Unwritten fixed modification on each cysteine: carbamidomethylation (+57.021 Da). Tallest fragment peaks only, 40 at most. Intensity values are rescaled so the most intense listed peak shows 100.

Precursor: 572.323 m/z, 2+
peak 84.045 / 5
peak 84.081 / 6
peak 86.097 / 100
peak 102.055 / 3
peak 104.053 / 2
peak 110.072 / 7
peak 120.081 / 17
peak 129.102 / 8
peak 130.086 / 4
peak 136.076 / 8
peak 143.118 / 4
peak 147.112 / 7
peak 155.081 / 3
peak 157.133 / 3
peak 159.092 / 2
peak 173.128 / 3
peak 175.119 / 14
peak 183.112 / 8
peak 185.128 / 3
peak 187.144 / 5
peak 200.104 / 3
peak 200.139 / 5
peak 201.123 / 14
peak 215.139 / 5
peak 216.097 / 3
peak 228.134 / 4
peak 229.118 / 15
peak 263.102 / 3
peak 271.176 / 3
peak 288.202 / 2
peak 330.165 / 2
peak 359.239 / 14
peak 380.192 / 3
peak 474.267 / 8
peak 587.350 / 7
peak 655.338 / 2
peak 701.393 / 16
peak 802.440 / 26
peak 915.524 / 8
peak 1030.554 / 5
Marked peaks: 86.097 (imm. L/I); 157.133 (internal AI-28); 175.119 (y1); 185.128 (internal AI); 187.144 (internal IT-28); 200.139 (internal NL-28); 201.123 (a2); 215.139 (internal IT); 216.097 (internal TN); 228.134 (internal NL); 229.118 (b2); 271.176 (y2-17); 288.202 (y2); 330.165 (internal DIT); 359.239 (y3); 474.267 (y4); 587.350 (y5); 701.393 (y6); 802.440 (y7); 915.524 (y8); 1030.554 (y9)
Candidates:
* LDITNLDAIR - 50%
* LDITNIDAIR - 50%
These differ only by I and L, which have the same mass.
Measured neutral mass: 1142.631 Da

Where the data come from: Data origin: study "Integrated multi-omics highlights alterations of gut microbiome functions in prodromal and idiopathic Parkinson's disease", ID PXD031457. Recorded for this sample: organism: human gut metagenome; material: feces. Cleaved with trypsin. Run on Q Exactive HF.